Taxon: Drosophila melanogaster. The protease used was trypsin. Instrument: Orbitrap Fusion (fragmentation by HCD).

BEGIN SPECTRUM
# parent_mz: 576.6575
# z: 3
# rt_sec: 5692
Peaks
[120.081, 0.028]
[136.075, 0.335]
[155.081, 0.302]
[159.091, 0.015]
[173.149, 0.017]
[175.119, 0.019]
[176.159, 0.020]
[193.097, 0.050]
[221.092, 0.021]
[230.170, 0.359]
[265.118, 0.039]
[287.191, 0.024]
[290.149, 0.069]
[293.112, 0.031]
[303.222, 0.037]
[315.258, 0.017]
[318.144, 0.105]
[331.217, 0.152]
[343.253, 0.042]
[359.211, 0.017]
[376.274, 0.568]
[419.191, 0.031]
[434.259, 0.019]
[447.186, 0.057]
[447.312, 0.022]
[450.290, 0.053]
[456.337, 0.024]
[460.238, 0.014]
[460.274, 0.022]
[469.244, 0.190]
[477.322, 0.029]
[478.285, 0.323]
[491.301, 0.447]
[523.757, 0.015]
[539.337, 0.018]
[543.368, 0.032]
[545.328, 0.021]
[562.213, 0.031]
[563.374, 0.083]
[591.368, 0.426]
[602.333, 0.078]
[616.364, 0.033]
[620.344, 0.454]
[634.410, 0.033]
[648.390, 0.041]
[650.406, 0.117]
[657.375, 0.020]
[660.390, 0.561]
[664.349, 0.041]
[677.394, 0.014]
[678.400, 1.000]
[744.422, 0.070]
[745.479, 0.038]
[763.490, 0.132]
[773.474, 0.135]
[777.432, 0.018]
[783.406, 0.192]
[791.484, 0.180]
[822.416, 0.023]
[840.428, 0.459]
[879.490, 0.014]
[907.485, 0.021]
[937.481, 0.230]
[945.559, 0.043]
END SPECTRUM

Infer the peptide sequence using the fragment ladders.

The precursor, m/z 576.6575 with charge state 3+, has neutral mass 1726.951 Da.

y series from the C-terminal end, starting value H2O + H+ (19.018):
y1 376.274: +357.256 = K(+229.16)
y2 491.301: +115.027 = D
y3 620.344: +129.043 = E
y4 783.406: +163.062 = Y
y5 840.428: +57.022 = G
y6 937.481: +97.053 = P
Delta mass, final y ion to intact peptide (MH+): 790.48 = a gap, not read here

b series (read from the N-terminus; start 1.007, a proton):
b1 331.217: +330.210 = T with the terminal +229.16
b2 478.285: +147.068 = F
b3 591.368: +113.083 = L/I
b4 678.400: +87.032 = S
b5 791.484: +113.084 = L/I
b7 945.559: +154.075 = a gap that fits G + P (order open)

The match is the peptide (+229.16)-TFLSIPGYEDK(+229.16). Its calculated mass is 1726.955 Da. Note that the steps do not separate L from I.

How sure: firm
Ions assigned: F immonium 120.081, Y immonium 136.075, int PG 155.081, int GY-CO 193.097, int GY 221.092, cleaved tag 230.170, int YE-CO 265.118, int YE 293.112, a(1) 303.222, int PGY 318.144, b(1) 331.217, y(1) 376.274, int PGYE 447.186, a(2) 450.290, y(6)-H2O²⁺ 460.238, b(2)-H2O 460.274, y(6)²⁺ 469.244, b(2) 478.285, y(2) 491.301, int PGYED 562.213, a(3) 563.374, b(3) 591.368, y(3)-H2O 602.333, y(3) 620.344, a(4) 650.406, b(4)-H2O 660.390, b(4) 678.400, a(5) 763.490, b(5)-H2O 773.474, y(4) 783.406, b(5) 791.484, y(5)-H2O 822.416, y(5) 840.428, y(6) 937.481, b(7) 945.559